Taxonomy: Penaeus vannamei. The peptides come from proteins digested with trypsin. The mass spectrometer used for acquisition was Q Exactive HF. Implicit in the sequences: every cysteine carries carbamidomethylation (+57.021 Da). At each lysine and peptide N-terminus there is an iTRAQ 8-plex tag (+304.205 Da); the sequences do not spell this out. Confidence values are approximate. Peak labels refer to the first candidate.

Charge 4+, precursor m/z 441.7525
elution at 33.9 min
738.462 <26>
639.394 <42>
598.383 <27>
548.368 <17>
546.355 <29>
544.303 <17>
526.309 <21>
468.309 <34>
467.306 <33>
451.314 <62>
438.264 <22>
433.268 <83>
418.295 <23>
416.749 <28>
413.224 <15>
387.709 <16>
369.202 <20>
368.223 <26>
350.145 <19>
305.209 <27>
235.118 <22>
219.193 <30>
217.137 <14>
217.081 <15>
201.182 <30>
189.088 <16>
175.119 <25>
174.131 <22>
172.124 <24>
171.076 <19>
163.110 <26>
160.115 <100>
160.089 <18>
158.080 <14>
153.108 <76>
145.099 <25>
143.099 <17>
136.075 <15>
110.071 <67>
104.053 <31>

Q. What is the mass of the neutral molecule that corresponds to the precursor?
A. The calculation (m/z − 1.00728) × 4 returns 1762.981 Da.

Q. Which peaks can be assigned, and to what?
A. y1 at 175.12, y3 at 413.22, y4 at 526.31, y5 at 639.39, y6 at 738.46, y7²⁺ at 438.26, y9²⁺ at 544.30, b1 at 433.27, b2 at 546.36, PDH internal at 350.15, imm M at 104.05, imm H at 110.07

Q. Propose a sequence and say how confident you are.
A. QIMPDHVLLHTR [0.99]

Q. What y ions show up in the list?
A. y1, y3, y4, y5, y6, y7 and y9.

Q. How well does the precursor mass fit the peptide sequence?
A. m/z calculated: 441.7528. Resulting error: -0.6 ppm.